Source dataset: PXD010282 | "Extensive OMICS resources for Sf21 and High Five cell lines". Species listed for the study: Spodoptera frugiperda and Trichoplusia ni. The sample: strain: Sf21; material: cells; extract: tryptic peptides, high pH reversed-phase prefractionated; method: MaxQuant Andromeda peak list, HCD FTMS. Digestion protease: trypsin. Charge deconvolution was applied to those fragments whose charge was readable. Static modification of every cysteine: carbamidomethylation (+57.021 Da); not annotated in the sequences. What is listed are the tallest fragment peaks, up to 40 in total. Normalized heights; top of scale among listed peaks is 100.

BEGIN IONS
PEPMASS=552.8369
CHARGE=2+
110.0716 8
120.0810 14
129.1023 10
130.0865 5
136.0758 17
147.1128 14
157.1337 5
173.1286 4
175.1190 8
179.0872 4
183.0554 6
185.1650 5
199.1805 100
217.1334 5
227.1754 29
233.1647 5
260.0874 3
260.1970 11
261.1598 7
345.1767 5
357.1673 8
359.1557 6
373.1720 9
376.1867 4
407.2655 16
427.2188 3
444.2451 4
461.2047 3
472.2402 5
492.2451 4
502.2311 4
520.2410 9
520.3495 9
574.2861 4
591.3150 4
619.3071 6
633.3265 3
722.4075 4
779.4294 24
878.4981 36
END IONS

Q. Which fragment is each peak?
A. 147.1128 = y1 +K, 260.1970 = y2 +L, 407.2655 = y3 +F, 520.3495 = y4 +L, 722.4075 = y6 +SD, 779.4294 = y7 +G, 878.4981 = y8 +V, 227.1754 = b2 +LI, 129.1023 = y1-18, 130.0865 = y1-17, 199.1805 = a2, 233.1647 = internal-LF-28, 260.0874 = internal-GSD, 261.1598 = internal-LF, 359.1557 = internal-VGSD, 373.1720 = internal-GSDL, 376.1867 = internal-DLF, 120.0810 = imm(F)

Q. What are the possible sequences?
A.
#1 LIVGSDLFLK (99%)

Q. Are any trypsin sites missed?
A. None.